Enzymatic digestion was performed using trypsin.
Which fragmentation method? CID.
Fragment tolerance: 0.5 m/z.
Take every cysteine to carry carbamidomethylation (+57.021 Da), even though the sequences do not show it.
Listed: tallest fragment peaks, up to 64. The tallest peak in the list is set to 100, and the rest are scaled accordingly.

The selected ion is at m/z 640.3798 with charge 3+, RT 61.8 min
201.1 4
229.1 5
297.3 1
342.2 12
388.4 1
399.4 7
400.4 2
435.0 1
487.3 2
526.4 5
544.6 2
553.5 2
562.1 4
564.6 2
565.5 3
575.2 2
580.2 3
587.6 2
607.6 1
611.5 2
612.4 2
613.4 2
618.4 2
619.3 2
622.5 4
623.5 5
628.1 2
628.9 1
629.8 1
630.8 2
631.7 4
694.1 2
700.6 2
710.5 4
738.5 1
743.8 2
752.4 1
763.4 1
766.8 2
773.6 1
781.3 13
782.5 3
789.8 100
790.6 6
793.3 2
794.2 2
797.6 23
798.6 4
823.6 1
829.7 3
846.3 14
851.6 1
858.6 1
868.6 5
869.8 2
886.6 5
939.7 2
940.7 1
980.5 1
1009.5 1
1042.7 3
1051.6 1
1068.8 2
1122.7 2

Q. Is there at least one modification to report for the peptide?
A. No reportable modification.

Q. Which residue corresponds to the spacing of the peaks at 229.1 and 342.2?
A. Difference 113.1, in line with leucine or isoleucine (L/I) (residue mass 113.1).

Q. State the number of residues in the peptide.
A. 18 residues in total.

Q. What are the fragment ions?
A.
| m/z | ion |
|---|---|
| 487.3 | y4 |
| 797.6 | y7 |
| 399.4 | y7 2+ |
| 868.6 | y8 |
| 939.7 | y9 |
| 789.8 | y15 2+ |
| 846.3 | y16 2+ |
| 229.1 | b2 |
| 342.2 | b3 |
| 1122.7 | b11 |
| 781.3 | y15-NH3 2+ |
| 201.1 | a2 |
| 710.5 | a7 |
| 798.6 | y7 iso1 |
| 869.8 | y8 iso1 |
| 940.7 | y9 iso1 |

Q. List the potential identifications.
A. DLIPVTVIEAAPNVVLQK, probability 0.99